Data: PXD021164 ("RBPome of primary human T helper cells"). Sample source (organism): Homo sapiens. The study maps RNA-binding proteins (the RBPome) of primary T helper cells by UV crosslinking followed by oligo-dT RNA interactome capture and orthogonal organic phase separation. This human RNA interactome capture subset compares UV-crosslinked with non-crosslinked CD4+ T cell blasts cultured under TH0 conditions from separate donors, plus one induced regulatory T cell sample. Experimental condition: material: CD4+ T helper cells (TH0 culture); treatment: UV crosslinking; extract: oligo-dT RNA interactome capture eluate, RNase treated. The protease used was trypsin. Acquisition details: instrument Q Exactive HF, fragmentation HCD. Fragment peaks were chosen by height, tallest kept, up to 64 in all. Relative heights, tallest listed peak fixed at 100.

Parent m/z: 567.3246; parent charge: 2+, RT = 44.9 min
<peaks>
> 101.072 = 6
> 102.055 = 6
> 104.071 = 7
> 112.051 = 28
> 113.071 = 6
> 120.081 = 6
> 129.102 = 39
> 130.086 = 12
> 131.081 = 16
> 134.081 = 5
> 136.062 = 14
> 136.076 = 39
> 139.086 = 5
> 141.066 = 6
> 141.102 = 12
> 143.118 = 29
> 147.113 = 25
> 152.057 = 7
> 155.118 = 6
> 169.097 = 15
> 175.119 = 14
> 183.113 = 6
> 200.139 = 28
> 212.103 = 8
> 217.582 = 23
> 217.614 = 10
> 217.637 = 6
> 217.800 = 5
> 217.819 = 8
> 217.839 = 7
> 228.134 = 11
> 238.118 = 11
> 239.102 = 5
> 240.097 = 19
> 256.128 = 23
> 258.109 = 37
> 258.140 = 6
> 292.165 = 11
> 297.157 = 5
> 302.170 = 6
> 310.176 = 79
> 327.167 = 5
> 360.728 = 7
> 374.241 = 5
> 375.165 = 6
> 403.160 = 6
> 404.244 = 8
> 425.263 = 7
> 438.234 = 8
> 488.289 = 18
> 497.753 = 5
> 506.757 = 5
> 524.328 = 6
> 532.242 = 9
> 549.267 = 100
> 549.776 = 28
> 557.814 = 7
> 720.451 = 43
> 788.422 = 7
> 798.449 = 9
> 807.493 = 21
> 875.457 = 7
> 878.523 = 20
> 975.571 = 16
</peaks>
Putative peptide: (+57.02)-TPASPVVHIR [0.80]
Measured neutral mass: 1132.635 Da
Assigned peaks:
<peaks>
> 101.072 = 6 <unknown>
> 102.055 = 6 <unknown>
> 104.071 = 7 <unknown>
> 112.051 = 28 <unknown>
> 113.071 = 6 <unknown>
> 120.081 = 6 <unknown>
> 129.102 = 39 <unknown>
> 130.086 = 12 <unknown>
> 131.081 = 16 <a1>
> 134.081 = 5 <unknown>
> 136.062 = 14 <unknown>
> 136.076 = 39 <unknown>
> 139.086 = 5 <unknown>
> 141.066 = 6 <unknown>
> 141.102 = 12 <unknown>
> 143.118 = 29 <unknown>
> 147.113 = 25 <unknown>
> 152.057 = 7 <unknown>
> 155.118 = 6 <unknown>
> 169.097 = 15 <unknown>
> 175.119 = 14 <y1>
> 183.113 = 6 <unknown>
> 200.139 = 28 <unknown>
> 212.103 = 8 <unknown>
> 217.582 = 23 <unknown>
> 217.614 = 10 <unknown>
> 217.637 = 6 <unknown>
> 217.800 = 5 <unknown>
> 217.819 = 8 <unknown>
> 217.839 = 7 <unknown>
> 228.134 = 11 <a2>
> 238.118 = 11 <b2-H2O>
> 239.102 = 5 <unknown>
> 240.097 = 19 <unknown>
> 256.128 = 23 <b2>
> 258.109 = 37 <unknown>
> 258.140 = 6 <unknown>
> 292.165 = 11 <unknown>
> 297.157 = 5 <unknown>
> 302.170 = 6 <unknown>
> 310.176 = 79 <unknown>
> 327.167 = 5 <b3>
> 360.728 = 7 <y6^2>
> 374.241 = 5 <unknown>
> 375.165 = 6 <unknown>
> 403.160 = 6 <unknown>
> 404.244 = 8 <y7^2>
> 425.263 = 7 <y3>
> 438.234 = 8 <unknown>
> 488.289 = 18 <y9^2>
> 497.753 = 5 <unknown>
> 506.757 = 5 <unknown>
> 524.328 = 6 <y4>
> 532.242 = 9 <unknown>
> 549.267 = 100 <unknown>
> 549.776 = 28 <unknown>
> 557.814 = 7 <unknown>
> 720.451 = 43 <y6>
> 788.422 = 7 <unknown>
> 798.449 = 9 <unknown>
> 807.493 = 21 <y7>
> 875.457 = 7 <unknown>
> 878.523 = 20 <y8>
> 975.571 = 16 <y9>
</peaks>